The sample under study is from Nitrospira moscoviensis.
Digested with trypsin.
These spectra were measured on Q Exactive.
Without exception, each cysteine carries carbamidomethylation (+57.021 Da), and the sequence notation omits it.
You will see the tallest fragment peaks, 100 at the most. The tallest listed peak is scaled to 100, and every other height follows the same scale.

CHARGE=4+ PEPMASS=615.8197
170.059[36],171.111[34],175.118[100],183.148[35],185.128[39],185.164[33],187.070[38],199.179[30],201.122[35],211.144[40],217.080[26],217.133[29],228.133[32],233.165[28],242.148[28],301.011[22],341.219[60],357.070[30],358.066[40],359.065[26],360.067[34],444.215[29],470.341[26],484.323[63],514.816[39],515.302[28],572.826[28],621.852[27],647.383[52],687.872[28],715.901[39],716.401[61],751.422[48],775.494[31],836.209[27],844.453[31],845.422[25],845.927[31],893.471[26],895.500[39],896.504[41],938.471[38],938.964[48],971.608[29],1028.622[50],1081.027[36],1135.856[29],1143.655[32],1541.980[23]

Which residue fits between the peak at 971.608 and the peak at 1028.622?
The residue matching the gap of 57.014 is glycine (G), residue mass 57.021.

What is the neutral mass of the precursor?
2459.250 Da, where the mass equals 4 times (m/z − 1.00728).

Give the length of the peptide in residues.
Peptide length = 22 residues.

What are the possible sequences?
AIDDMNLWATSVN(deam)GPVKYPVIR (prob. 0.99)

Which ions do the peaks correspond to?
175.118 (y1); 484.323 (y4); 716.401 (y13(2+) iso1); 647.383 (y5); 1028.622 (y9); 751.422 (y14(2+)); 715.901 (y13(2+)); 185.128 (b2); 514.816 (y9(2+)); 1143.655 (y10); 844.453 (y15(2+)); 971.608 (y8); 621.852 (y11(2+))

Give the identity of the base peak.
Ion: y1. m/z: 175.118. Corresponds to the last residue (R), charge 1+.